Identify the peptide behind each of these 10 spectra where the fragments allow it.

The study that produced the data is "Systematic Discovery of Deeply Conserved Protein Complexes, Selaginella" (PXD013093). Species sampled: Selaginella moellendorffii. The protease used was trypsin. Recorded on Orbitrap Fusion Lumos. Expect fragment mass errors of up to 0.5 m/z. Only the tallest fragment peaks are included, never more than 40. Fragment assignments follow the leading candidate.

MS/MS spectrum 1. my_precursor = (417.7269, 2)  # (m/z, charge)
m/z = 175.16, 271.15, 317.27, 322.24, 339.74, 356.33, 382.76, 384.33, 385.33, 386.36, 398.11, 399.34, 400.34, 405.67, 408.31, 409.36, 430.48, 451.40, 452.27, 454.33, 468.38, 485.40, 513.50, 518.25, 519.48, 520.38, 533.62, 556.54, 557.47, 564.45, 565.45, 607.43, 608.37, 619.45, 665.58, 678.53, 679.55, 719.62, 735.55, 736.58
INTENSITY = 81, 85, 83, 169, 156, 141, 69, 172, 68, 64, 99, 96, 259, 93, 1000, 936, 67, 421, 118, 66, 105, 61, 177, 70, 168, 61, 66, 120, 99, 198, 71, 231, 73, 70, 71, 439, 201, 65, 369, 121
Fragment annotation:
- y1, 175.16
- b3, 271.15
- y2, 322.24
- y5++, 339.74
- a4, 356.33
- b4, 384.33
- precursor-H2O++, 408.31
- y3, 451.40
- y3 isotope, 452.27
- a5, 485.40
- b5, 513.50
- y4, 564.45
- y4 isotope, 565.45
- y5, 678.53
- y5 isotope, 679.55
- y6, 735.55
- y6 isotope, 736.58
Plausible peptides:
  VGNLEFR | high, 99%

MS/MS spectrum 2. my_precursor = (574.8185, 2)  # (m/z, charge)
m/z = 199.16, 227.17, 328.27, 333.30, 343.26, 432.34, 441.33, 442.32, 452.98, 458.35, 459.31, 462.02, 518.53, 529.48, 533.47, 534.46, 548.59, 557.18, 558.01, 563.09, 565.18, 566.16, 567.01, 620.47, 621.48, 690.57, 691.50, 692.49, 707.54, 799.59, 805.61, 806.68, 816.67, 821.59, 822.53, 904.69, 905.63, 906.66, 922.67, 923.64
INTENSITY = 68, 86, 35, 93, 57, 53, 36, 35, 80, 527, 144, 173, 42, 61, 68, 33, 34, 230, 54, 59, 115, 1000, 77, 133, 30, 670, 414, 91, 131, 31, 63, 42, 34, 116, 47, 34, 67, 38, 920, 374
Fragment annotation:
- b2, 227.17
- b3, 328.27
- y3, 333.30
- y4, 432.34
- y9++, 462.02
- y10++, 518.53
- b5, 529.48
- y5, 533.47
- precursor-H2O++, 566.16
- y6, 620.47
- y6 isotope, 621.48
- y7, 707.54
- b8-NH3, 799.59
- b8, 816.67
- y8, 821.59
- y8 isotope, 822.53
- y9-H2O, 904.69
- y9-NH3, 905.63
- y9-NH3 isotope, 906.66
- y9, 922.67
- y9 isotope, 923.64
Plausible peptides:
  IITNSSTVTGR | high, 99%

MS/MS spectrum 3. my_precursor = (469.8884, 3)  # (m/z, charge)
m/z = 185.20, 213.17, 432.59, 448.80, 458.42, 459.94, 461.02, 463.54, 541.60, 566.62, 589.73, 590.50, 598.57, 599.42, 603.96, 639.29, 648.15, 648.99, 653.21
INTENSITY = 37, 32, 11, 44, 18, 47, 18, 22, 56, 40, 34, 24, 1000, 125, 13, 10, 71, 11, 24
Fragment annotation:
- a2, 185.20
- b2, 213.17
- y7++, 459.94
- y8++, 541.60
- b9++, 566.62
- y9++, 598.57
- y10++, 648.15
Plausible peptides:
  LVNYNHM(ox)M(ox)PTR | high, 99%

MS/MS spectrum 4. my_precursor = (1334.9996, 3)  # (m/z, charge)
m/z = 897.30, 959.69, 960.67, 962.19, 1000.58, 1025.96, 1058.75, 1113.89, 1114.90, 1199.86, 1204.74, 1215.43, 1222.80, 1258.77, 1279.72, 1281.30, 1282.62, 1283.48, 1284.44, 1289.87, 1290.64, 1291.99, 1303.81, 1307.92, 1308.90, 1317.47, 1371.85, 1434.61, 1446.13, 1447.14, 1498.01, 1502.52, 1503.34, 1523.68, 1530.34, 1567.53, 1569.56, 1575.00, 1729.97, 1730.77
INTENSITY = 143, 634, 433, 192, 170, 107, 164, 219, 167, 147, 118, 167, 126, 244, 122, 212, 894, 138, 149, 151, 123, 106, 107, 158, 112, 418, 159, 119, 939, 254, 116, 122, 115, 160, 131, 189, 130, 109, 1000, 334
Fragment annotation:
- y17++, 897.30
- y9, 959.69
- y9 isotope, 960.67
- b9, 1000.58
- y19++, 1025.96
- y10, 1058.75
- b10, 1113.89
- b10 isotope, 1114.90
- y12, 1258.77
- y24++, 1289.87
- b24-H2O++, 1307.92
- y13, 1371.85
- y27++, 1446.13
- y28++, 1502.52
Plausible peptides:
  FDLAVPVEELPQSGNEEVQEPQPVLEAVPEASEEAVK | fairly high, 90%

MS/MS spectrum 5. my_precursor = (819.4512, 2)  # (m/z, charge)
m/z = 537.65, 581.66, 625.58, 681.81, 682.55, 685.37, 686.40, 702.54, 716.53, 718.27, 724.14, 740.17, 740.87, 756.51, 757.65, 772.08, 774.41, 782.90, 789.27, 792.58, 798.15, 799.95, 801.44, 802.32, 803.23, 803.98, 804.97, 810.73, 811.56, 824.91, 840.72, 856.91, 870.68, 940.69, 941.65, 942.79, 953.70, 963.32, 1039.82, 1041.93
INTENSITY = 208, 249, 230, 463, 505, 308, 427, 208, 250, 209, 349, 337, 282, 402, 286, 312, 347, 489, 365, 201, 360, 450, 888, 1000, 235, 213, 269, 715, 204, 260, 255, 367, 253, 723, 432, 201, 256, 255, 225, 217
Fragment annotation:
- y5, 685.37
- y6, 756.51
- precursor-H2O++, 810.73
- y8, 940.69
- y8 isotope, 941.65
- b10, 953.70
- y9, 1039.82
Plausible peptides:
  SSTPLLVAIADTFFR | fairly high, 90%

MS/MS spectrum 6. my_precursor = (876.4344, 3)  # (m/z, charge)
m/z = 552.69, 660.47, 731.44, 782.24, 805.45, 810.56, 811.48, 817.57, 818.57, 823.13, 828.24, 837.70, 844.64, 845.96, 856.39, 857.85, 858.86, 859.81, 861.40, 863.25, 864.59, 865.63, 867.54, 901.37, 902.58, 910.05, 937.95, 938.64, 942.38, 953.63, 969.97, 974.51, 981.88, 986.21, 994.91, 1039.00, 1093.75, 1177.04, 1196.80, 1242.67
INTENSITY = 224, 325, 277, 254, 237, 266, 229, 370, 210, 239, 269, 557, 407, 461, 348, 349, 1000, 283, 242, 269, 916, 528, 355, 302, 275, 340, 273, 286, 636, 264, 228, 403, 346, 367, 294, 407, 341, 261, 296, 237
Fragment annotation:
- b14++, 782.24
- y6, 810.56
- b15++, 817.57
- b19++, 1039.00
- b21++, 1177.04
Plausible peptides:
  ALLNQLGFQFSEVDALAEEFEEK | low, 60%

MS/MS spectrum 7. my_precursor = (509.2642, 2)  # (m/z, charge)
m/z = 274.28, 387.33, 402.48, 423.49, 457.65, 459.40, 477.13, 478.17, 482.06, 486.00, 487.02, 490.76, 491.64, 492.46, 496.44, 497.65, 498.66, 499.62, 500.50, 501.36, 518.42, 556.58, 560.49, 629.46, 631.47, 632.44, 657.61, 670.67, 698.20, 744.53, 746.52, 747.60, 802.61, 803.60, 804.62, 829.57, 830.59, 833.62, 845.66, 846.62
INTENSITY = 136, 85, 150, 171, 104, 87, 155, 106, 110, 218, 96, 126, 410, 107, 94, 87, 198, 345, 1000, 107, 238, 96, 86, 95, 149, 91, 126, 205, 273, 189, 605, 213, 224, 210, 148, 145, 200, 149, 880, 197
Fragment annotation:
- y2, 274.28
- b4, 387.33
- y7++, 423.49
- precursor-H2O++, 500.50
- y4, 518.42
- b6, 629.46
- y5, 631.47
- b7, 744.53
- y6, 746.52
- y6 isotope, 747.60
- y7, 845.66
- y7 isotope, 846.62
Plausible peptides:
  TAVDIEDVR | high, 99%

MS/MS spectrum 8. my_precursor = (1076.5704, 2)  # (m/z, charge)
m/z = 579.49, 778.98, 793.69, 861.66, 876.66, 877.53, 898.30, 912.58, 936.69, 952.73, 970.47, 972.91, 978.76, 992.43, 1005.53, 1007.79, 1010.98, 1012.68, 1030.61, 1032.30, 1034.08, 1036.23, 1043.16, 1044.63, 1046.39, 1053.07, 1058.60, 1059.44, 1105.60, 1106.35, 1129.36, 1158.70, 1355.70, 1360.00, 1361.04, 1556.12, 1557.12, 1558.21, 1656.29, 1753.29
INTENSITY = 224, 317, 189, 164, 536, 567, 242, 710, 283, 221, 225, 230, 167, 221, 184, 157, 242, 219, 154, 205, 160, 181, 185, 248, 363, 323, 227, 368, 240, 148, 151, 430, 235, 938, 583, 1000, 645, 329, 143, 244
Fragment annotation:
- b6-H2O, 579.49
- b8, 793.69
- y7-H2O, 861.66
- y17++, 876.66
- y8, 936.69
- y19-H2O++, 952.73
- y9, 1007.79
- y13, 1360.00
- y13 isotope, 1361.04
- y15, 1556.12
- y15 isotope, 1557.12
Plausible peptides:
  ETVAPVPVPAALAGLSLDEM(ox)R | fairly high, 90%

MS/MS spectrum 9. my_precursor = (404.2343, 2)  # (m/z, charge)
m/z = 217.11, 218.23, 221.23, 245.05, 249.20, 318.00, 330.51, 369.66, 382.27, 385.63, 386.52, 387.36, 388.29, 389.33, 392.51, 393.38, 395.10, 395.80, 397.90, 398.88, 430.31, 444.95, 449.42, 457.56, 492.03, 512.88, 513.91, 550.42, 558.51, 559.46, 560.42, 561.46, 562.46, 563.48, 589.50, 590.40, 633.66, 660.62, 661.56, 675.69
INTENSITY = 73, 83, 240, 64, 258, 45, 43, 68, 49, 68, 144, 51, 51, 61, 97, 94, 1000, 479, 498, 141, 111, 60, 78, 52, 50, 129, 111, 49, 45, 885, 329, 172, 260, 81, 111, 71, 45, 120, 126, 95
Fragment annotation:
- y2, 218.23
- a2, 221.23
- b2, 249.20
- precursor-H2O++, 395.10
- y4, 430.31
- y5, 559.46
- y5 isotope, 560.42
- b5, 590.40
- b6, 661.56
Plausible peptides:
  FTEVLAK | fairly high, 95%

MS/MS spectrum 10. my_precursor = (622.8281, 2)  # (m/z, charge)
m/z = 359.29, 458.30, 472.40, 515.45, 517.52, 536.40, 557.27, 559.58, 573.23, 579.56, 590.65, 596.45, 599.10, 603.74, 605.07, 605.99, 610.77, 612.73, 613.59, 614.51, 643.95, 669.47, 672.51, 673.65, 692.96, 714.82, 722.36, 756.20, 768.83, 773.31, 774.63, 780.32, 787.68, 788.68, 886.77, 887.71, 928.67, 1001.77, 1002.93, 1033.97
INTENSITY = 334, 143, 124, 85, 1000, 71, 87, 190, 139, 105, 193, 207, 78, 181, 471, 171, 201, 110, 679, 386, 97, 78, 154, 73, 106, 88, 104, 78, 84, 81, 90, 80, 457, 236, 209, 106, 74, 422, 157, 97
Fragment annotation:
- b3 or y3, 359.29
- b4, 458.30
- y4, 472.40
- y5, 559.58
- b5, 573.23
- precursor-H2O++, 613.59
- b6-NH3, 669.47
- y6, 672.51
- y6 isotope, 673.65
- b7, 773.31
- y7, 787.68
- y7 isotope, 788.68
- y8, 886.77
- y8 isotope, 887.71
- y9, 1001.77
- y9 isotope, 1002.93
Plausible peptides:
  NEDVDLSIIAR | high, 99%